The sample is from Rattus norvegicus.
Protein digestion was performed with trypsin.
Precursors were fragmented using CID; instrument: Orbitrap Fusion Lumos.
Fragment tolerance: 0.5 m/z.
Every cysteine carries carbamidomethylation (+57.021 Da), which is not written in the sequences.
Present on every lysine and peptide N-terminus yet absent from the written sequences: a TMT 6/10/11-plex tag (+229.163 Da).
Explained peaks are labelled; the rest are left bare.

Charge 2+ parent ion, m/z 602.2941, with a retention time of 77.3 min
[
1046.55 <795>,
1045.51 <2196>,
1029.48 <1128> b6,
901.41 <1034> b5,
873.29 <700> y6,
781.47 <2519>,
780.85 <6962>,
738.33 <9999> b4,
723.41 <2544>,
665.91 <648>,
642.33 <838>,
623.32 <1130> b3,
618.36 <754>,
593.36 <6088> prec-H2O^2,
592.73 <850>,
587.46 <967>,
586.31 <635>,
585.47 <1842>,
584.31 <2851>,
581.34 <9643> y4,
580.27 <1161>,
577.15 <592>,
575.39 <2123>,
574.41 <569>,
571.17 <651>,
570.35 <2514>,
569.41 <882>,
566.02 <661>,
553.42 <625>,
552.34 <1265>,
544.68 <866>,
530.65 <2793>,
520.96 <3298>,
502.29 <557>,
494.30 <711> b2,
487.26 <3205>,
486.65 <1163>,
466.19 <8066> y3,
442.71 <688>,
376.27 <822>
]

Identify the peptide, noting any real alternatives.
{"TYEDYQR": "firm, 99%"}

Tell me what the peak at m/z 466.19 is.
The peak at m/z 466.19 belongs to y3, i.e. the last 3 residues (YQR), charge 1+.

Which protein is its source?
Purine nucleoside phosphorylase (Pnp, P85973), residues 6 to 12.

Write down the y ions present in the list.
y3, y4 and y6.